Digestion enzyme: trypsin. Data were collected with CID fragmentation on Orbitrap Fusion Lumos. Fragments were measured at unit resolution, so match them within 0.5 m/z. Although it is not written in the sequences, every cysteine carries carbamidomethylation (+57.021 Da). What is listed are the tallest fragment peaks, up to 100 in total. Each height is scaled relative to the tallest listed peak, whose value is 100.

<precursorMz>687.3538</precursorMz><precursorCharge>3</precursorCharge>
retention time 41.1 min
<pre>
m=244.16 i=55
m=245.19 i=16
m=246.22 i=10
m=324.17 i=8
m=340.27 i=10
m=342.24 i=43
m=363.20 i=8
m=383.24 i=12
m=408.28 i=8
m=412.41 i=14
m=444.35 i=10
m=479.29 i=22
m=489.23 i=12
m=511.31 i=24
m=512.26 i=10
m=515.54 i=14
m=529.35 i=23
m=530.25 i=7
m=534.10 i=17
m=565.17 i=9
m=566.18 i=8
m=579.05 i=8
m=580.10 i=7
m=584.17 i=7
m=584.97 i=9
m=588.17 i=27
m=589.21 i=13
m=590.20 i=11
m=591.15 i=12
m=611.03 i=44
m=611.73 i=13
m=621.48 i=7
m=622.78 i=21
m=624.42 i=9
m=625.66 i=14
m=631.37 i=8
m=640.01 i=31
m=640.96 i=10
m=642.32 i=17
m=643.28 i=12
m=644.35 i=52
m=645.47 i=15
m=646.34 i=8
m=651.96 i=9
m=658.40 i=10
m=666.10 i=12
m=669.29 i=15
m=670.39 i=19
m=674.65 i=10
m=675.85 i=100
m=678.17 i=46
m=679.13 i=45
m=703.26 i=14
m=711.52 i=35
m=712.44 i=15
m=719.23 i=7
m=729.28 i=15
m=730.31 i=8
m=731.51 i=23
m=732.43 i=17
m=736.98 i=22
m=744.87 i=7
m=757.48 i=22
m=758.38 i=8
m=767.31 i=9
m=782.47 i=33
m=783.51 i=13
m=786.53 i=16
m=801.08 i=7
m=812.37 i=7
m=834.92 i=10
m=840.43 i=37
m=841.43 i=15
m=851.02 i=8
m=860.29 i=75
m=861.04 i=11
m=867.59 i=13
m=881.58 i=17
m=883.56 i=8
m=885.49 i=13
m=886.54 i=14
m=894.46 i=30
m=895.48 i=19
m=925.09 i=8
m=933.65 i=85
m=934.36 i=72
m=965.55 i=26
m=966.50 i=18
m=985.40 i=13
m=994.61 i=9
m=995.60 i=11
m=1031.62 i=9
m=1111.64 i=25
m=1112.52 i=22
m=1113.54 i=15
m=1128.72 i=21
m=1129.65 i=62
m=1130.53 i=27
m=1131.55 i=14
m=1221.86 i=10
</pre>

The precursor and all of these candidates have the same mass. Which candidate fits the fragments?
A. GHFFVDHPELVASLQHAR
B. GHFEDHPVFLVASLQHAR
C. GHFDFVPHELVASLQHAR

(A)
A count of matched b and y ions gives 24 for A, 16 for B and 18 for C.

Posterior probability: 0.99
Peak labels: 246.22: y2; 383.24: y3; 511.31: y4; 624.42: y5; 711.52: y6; 782.47: y7; 881.58: y8; 994.61: y9; 611.03: y11^2+; 736.98: y13^2+; 786.53: y14^2+; 860.29: y15^2+; 933.65: y16^2+; 342.24: b3; 489.23: b4; 840.43: b7; 640.01: b11^2+; 719.23: b13^2+; 324.17: b3-H2O; 812.37: a7; 512.26: y4 M+1; 712.44: y6 M+1; 783.51: y7 M+1; 841.43: b7 M+1